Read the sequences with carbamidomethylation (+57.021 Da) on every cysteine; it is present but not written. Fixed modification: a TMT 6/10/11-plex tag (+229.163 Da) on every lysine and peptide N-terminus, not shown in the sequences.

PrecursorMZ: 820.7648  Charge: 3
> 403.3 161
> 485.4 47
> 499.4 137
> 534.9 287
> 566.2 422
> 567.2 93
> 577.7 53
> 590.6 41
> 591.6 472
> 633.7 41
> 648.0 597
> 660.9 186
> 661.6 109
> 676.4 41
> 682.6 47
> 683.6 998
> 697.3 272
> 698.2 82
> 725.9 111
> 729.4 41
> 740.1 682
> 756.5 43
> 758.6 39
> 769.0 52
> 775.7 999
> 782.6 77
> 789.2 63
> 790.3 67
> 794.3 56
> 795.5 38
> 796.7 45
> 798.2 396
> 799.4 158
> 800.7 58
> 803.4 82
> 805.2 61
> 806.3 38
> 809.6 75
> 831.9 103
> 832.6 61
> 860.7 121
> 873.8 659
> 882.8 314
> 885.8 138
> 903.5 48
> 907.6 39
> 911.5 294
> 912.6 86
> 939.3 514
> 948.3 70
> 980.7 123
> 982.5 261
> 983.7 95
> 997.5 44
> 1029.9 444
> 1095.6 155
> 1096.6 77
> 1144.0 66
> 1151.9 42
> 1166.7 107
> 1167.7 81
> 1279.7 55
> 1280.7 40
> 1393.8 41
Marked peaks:
403.3	y3
566.2	y4
697.3	y5
798.2	y6
911.5	y7
982.5	y8
1095.6	y9
1166.7	y10
1279.7	y11
729.4	b4
997.5	b6
499.4	b6^2
534.9	b7^2
591.6	b8^2
648.0	b9^2
683.6	b10^2
740.1	b11^2
775.7	b12^2
831.9	b13^2
882.8	b14^2
948.3	b15^2
1029.9	b16^2
873.8	b14-18^2
939.3	b15-18^2
567.2	y4+i
698.2	y5+i
799.4	y6+i
912.6	y7+i
1096.6	y9+i
1167.7	y10+i
1280.7	y11+i
Ranking:
1. QNEQMHALLAIALTMYPMR (almost certain, 99%)
PTMs: only the fixed ones | Molecular formula: C105[13C]4H179N28[15N]O29S3 | Mass error: +1.4 ppm | Bond coverage: 12 of 18 | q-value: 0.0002 | Protein's organism: Homo sapiens

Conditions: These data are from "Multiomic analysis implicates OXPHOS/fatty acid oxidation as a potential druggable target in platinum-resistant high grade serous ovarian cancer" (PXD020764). Organism: Homo sapiens. Paired high grade serous ovarian cancer cell lines taken from three patients before and after acquiring platinum resistance were treated with carboplatin (8 and 24 hours) or vehicle, in biological triplicate, and profiled by multiomics to find pathways linked to resistance. These runs are the acetylome of the cell lines, multiplexed as six TMT-10plex groups, each with a pooled bridge channel. The digesting enzyme was trypsin. MS/MS on Orbitrap Fusion, fragmentation by CID. Fragments were measured at unit resolution, so match them within 0.5 m/z.